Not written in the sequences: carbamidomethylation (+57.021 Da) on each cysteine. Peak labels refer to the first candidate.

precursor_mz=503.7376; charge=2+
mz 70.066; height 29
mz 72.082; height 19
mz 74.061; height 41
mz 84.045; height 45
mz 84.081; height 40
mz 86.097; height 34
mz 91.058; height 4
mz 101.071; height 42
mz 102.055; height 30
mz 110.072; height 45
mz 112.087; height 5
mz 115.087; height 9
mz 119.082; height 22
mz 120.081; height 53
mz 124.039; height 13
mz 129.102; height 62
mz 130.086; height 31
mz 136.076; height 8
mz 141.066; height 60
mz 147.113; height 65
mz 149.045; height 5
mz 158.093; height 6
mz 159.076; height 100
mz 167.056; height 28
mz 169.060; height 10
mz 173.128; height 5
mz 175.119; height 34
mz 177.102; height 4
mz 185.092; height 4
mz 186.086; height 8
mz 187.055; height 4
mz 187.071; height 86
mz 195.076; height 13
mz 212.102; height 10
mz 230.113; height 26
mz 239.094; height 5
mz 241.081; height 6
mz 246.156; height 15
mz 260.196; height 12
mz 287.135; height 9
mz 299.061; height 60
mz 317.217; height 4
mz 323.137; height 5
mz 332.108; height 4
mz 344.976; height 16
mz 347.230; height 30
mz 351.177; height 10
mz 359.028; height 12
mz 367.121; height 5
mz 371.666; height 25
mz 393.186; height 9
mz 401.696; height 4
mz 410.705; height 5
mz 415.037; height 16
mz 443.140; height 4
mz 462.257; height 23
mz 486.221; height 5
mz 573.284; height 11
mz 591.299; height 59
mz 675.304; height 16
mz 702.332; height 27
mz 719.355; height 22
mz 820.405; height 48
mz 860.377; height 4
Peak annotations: [(147.113, "y1"), (260.196, "y2"), (347.230, "y3"), (462.257, "y4"), (591.299, "y5"), (719.355, "y6"), (820.405, "y7"), (410.705, "y7²⁺"), (187.071, "b2"), (129.102, "y1-H2O"), (130.086, "y1-NH3"), (573.284, "y5-H2O"), (702.332, "y6-NH3"), (351.177, "y6-H2O²⁺"), (401.696, "y7-H2O²⁺"), (169.060, "b2-H2O"), (159.076, "a2"), (332.108, "internal EDS"), (74.061, "imm T"), (84.045, "imm E-H2O"), (84.081, "imm K-NH3"), (86.097, "imm L/I"), (101.071, "imm Q"), (102.055, "imm E")]
ID: GETQEDSLK
Confidence: confident
Other candidates: -
PTMs: none | Monoisotopic mass: 1005.4615 Da | Error: -0.8 ppm | Matched intensity: 57% | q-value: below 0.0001 | From protein: Acetyltransferase, GNAT family (MXAN_6704, Q1CXQ2) | Location: 58-66 | Species: Myxococcus xanthus | Neutral mass: 1005.461 Da | Order not fixed by the main ion series: G1-E2

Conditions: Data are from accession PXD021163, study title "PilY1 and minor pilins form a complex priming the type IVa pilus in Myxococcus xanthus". Sample: Myxococcus xanthus DK 1622. Recorded for this sample: strain: DK1622 derivative. The protease here was trypsin. Instrument | Q Exactive.